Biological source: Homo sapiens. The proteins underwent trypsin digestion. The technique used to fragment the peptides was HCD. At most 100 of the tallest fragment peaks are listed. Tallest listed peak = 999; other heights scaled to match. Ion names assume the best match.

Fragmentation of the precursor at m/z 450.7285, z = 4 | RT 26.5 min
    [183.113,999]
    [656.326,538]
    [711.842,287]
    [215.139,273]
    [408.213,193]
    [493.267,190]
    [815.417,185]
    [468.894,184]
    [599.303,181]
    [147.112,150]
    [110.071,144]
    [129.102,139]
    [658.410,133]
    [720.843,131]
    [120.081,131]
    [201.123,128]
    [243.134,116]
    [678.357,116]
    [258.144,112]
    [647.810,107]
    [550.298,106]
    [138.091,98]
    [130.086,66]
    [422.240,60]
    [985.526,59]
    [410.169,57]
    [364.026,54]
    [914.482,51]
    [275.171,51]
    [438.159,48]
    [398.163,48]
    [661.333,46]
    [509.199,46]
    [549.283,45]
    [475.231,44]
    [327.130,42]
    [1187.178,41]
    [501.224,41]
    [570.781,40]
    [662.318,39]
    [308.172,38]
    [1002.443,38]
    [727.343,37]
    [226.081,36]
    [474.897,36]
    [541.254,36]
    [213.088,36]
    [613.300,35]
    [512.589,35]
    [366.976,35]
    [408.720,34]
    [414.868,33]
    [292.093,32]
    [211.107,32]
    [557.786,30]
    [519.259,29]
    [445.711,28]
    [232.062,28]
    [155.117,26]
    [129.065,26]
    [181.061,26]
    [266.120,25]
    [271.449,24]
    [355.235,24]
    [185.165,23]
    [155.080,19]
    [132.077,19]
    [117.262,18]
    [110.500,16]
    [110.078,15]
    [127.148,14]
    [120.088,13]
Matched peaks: y1 +K = 147.11, y2 +Q = 275.17, y2++ = 138.09, y3 +F = 422.24, y4 +Q = 550.30, y5 +Q = 678.36, y6 +H = 815.42, y6++ = 408.21, y7 +V = 914.48, y8 +A = 985.53, y8++ = 493.27, y9++ +E = 557.79, y1-H2O = 129.10, y1-NH3 = 130.09, y2-NH3 = 258.14, y5-NH3 = 661.33, y10-H2O++ = 599.30, y11-H2O++ = 656.33, y12-H2O++ = 720.84, b2-H2O = 211.11, a2 = 201.12, int(IE-CO) = 215.14, int(IE) = 243.13, int(AVH) = 308.17, int(HQQF) = 541.25, immonium H = 110.07, immonium F = 120.08
ID: EVIENTEAVHQQFQK
Chance of being right: 0.99
Bonds covered: 9 of 14 | Source protein: Serpin B13 (SERPINB13, Q9UIV8) | Position in protein: 74-88 | Residues the ladder does not order: E1-T6